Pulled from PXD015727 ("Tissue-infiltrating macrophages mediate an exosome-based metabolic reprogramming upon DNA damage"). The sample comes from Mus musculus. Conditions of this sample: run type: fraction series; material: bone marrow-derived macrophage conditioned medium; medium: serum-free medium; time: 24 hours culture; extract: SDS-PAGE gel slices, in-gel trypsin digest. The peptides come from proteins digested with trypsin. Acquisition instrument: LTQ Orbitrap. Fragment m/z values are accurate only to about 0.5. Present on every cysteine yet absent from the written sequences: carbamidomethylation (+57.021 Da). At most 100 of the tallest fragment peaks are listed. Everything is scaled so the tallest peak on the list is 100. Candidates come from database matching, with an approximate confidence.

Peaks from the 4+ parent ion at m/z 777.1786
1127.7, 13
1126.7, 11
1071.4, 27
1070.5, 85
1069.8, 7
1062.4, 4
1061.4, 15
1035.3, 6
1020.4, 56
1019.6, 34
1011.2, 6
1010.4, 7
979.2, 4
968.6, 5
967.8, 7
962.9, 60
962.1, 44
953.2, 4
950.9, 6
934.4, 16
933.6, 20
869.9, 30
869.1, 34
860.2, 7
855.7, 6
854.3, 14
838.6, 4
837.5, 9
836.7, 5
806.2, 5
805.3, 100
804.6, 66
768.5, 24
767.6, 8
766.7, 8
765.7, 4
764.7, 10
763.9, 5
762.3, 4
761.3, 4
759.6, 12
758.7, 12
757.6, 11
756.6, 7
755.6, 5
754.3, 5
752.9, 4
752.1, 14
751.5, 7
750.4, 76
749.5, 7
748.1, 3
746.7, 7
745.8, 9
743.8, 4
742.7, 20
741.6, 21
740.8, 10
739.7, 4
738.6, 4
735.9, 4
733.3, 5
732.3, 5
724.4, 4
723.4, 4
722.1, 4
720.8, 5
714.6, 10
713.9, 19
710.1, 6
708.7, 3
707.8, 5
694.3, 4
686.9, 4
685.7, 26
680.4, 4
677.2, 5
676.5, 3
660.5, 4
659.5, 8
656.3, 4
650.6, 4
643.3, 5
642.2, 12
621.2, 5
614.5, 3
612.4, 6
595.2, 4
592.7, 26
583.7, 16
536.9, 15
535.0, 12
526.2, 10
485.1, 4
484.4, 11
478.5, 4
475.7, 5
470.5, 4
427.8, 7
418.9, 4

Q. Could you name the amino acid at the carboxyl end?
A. Lysine, K.

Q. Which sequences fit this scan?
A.
1. QGKAQVEIITDGEEPAEM(ox)IQVLGPKPALK | 98%

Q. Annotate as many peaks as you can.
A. 484.4 (b9 2+), 535.0 (b10 2+), 536.9 (y15 3+), 612.4 (b6), 713.9 (y20 3+), 740.8 (b14-H2O 2+), 750.4 (b14 2+), 804.6 (y15 2+), 837.5 (b8-NH3), 838.6 (b8-NH3 M+1), 854.3 (b8), 869.1 (y16 2+), 933.6 (y17 2+), 962.1 (y18 2+), 1019.6 (y19 2+), 1070.5 (y20 2+), 1126.7 (y21 2+)